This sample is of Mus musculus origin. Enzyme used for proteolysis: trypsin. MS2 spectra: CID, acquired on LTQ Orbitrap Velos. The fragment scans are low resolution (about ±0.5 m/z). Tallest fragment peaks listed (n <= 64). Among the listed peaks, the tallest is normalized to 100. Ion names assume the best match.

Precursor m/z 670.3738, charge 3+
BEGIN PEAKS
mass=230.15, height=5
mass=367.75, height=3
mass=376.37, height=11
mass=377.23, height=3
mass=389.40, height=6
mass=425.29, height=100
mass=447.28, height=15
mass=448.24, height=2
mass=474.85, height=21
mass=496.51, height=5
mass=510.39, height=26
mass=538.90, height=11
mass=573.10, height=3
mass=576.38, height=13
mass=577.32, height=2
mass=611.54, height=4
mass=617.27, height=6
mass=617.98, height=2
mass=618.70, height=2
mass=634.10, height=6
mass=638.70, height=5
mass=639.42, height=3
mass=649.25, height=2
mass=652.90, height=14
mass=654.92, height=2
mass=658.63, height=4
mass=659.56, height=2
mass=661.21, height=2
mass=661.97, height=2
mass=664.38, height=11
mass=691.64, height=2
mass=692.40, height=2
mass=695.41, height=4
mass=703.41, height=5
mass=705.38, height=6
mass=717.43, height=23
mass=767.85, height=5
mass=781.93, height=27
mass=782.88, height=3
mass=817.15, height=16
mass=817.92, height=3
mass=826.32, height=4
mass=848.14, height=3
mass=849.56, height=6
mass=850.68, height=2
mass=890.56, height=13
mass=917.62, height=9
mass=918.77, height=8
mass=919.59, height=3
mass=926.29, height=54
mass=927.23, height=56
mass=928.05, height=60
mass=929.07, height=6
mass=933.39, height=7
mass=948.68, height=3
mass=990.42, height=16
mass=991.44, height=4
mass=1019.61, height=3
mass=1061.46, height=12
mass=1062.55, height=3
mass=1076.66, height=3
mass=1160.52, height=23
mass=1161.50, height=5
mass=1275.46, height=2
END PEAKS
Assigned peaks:
b(2)^2+: 367.75
y(1): 376.37
b(1): 377.23
b(3)^2+: 425.29
y(2): 447.28
y(2) isotope: 448.24
b(4)^2+: 474.85
b(5)^2+: 510.39
b(6)^2+: 538.90
y(3): 576.38
y(3) isotope: 577.32
b(7)^2+: 652.90
precursor-H2O^3+: 664.38
y(4): 705.38
b(8)^2+ or b(2)-NH3: 717.43
b(9)^2+: 781.93
y(10)^2+: 817.15
b(3): 849.56
b(3) isotope: 850.68
y(5): 933.39
b(4): 948.68
y(6): 990.42
y(6) isotope: 991.44
b(5): 1019.61
y(7): 1061.46
y(7) isotope: 1062.55
b(6): 1076.66
y(8): 1160.52
y(8) isotope: 1161.50
Proposed peptide: (tmt)-FK(tmt)DVAGC(nem)EEAK(tmt)
Probability correct: 99%
PTMs: a TMT 6/10/11-plex tag on the N-terminus, a TMT 6/10/11-plex tag on K2, N-ethylmaleimide on C7 and a TMT 6/10/11-plex tag on K11; Molecular formula: C81[13C]12H148N17[15N]3O26S; Theoretical neutral mass: 2008.0908 Da; Matched intensity: 56%; Bond coverage: 10 of 10; Organism: Mus musculus; Stretches of unproven order: none